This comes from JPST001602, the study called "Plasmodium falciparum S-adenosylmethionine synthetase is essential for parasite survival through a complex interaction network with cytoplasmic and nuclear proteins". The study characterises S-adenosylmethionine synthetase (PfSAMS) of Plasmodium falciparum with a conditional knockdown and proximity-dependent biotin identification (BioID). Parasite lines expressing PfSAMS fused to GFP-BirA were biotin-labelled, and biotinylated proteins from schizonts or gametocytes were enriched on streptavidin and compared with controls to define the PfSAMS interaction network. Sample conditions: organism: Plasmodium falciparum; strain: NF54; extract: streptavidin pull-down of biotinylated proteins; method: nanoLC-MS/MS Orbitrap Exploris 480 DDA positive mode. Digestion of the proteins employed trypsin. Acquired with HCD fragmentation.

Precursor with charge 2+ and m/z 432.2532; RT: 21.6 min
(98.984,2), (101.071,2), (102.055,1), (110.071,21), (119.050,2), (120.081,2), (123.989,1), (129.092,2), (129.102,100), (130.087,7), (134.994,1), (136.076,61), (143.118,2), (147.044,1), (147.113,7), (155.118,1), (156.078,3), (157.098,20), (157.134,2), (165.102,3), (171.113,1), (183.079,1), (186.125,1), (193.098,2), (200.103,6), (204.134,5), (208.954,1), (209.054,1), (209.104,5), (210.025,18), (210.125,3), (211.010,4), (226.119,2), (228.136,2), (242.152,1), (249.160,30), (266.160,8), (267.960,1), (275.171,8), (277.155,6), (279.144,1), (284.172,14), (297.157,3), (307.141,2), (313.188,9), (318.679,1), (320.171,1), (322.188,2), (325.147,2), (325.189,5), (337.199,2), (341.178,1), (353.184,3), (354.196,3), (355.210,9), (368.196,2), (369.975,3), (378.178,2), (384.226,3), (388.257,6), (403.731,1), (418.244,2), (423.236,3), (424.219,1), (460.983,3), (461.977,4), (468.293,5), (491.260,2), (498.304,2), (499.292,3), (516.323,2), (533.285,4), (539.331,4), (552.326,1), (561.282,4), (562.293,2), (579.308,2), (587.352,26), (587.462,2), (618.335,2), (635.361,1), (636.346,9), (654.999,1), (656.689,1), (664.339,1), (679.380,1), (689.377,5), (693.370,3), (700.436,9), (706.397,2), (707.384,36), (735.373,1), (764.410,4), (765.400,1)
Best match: YLAQLAGK
How sure: 99%
Modified residues: none; Theoretical neutral mass: 862.4913 Da; Precursor mass error: +0.7 ppm; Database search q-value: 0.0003
Peak labels:
147.113 → y1
204.134 → y2
275.171 → y3
388.257 → y4
587.352 → y6
700.436 → y7
277.155 → b2
129.102 → y1-H2O
130.087 → y1-NH3
186.125 → y2-H2O
499.292 → y5-NH3
249.160 → a2
242.152 → int(LAG)
313.188 → int(LAQ)
384.226 → int(AQLA)
101.071 → Q immonium
136.076 → Y immonium